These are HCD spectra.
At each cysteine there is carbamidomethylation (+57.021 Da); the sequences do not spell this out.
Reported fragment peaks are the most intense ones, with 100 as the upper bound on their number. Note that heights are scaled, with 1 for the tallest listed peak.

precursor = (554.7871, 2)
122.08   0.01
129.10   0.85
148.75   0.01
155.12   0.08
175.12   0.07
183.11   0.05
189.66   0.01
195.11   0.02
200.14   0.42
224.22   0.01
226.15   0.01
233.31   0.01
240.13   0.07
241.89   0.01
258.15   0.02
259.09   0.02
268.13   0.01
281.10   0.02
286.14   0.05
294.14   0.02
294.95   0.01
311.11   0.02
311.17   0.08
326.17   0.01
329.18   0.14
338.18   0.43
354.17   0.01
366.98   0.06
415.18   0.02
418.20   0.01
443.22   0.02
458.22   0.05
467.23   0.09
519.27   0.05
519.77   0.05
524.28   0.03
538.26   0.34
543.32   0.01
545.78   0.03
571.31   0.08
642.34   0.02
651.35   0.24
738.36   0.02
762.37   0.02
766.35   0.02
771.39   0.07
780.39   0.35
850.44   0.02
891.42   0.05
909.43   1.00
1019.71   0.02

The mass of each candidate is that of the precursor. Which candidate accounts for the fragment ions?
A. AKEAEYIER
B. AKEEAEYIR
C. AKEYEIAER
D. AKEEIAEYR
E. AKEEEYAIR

AKEEIAEYR (D).

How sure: very high
Assignments: y1 175.12 | b2-NH3 183.11 | b2 200.14 | int KE-H2O 240.13 | int KE 258.15 | int EE 259.09 | b3-H2O 311.17 | b3 329.18 | y2 338.18 | int EEIA 443.22 | b4 458.22 | y3 467.23 | y8^2+ 519.27 | y8^2+ 13C 519.77 | y4 538.26 | precursor-H2O^2+ 545.78 | b5 571.31 | b6 642.34 | y5 651.35 | y6-H2O 762.37 | b7 771.39 | y6 780.39 | y7-H2O 891.42 | y7 909.43